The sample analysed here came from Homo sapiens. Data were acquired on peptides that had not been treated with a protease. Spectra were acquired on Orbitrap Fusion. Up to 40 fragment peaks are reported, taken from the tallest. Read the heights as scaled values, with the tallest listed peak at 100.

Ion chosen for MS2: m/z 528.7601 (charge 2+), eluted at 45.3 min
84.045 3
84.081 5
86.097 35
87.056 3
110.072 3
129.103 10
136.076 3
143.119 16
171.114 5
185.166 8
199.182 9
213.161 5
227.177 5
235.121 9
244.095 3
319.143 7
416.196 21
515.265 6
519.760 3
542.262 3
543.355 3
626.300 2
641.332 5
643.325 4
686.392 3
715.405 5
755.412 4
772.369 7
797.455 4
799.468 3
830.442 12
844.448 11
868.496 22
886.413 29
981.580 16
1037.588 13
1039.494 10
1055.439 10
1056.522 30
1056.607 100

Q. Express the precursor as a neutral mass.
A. 1055.506 Da. Working: subtract the proton mass 1.00728 from the m/z, then multiply by 2.

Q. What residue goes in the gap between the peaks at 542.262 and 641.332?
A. Measured gap 99.070 versus residue mass 99.068: a match to valine (V).

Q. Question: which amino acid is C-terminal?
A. Tyrosine (Y).

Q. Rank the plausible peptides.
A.
#1 GLNEQVPHY, 99%

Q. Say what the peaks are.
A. {"y(2)+": 319.14, "y(3)+": 416.20, "y(4)+": 515.27, "y(5)+": 643.33, "y(6)+": 772.37, "y(7)+": 886.41, "b(2)+": 171.11, "b(5)+": 542.26, "b(6)+": 641.33, "y(5)-NH3+": 626.30, "a(2)+": 143.12, "precursor-H2O++": 519.76, "precursor+": 1056.52, "Imm-E-H2O": 84.05, "Imm-L/I": 86.10, "Imm-N": 87.06, "Imm-H": 110.07, "Imm-Y": 136.08}

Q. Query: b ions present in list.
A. b2, b5 and b6.

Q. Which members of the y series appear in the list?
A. y2, y3, y4, y5, y6 and y7.

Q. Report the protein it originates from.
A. Casein kinase II subunit beta (CSNK2B, P67870), residues 38 to 46.